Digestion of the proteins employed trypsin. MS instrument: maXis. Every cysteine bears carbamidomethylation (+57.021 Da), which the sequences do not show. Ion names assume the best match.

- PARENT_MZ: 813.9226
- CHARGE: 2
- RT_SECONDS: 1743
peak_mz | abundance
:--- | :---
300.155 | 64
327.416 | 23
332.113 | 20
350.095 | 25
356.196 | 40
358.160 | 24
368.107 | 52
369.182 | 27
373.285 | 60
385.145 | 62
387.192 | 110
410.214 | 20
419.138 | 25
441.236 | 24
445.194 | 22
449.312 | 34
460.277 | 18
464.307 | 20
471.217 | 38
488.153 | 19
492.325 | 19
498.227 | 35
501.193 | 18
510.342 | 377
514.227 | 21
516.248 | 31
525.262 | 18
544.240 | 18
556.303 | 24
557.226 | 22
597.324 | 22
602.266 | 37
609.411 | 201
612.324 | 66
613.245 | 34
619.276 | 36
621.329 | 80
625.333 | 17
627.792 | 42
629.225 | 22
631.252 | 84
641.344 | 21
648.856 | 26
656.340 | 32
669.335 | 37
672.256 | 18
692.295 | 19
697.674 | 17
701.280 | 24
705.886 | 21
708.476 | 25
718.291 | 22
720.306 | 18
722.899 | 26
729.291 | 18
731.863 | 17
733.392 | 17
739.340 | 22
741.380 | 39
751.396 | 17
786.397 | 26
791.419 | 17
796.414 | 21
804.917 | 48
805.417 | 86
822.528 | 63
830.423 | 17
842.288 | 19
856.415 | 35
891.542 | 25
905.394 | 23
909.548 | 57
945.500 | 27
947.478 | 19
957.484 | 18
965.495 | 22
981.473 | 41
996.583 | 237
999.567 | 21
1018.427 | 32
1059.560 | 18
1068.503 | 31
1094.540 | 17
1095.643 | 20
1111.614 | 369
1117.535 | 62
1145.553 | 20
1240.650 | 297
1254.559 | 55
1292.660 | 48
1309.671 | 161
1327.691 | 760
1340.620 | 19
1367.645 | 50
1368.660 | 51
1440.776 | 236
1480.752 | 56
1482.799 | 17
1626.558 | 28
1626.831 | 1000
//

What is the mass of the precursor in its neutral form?
1625.831 Da, i.e. (m/z − 1.00728) × 2.

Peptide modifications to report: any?
No.

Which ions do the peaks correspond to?
* 300.155 = b3
* 369.182 = b4-H2O
* 373.285 = y3
* 387.192 = b4
* 445.194 = LSED internal
* 498.227 = b5-H2O
* 510.342 = y4
* 556.303 = y10^2+
* 609.411 = y5
* 612.324 = y11-NH3^2+
* 613.245 = b6-H2O
* 619.276 = b12-NH3^2+
* 627.792 = b12^2+
* 631.252 = b6
* 708.476 = y6
* 718.291 = b7
* 731.863 = b14-H2O^2+
* 804.917 = prec-H2O^2+
* 805.417 = prec-NH3^2+
* 822.528 = y7
* 891.542 = y8-H2O
* 909.548 = y8
* 996.583 = y9
* 1018.427 = b10
* 1111.614 = y10
* 1240.650 = y11
* 1254.559 = b12
* 1309.671 = y12-H2O
* 1327.691 = y12
* 1367.645 = b13
* 1368.660 = b13 isotope
* 1440.776 = y13
* 1480.752 = b14
* 1626.831 = prec

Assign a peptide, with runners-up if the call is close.
1. GELSEDSSNVVHLIK, probability 99%

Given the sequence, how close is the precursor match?
The theoretical value, m/z 813.9203, yields a relative error of +2.8 ppm.

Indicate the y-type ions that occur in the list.
y3, y4, y5, y6, y7, y8, y9, y10, y11, y12 and y13.

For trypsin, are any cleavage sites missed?
It has none.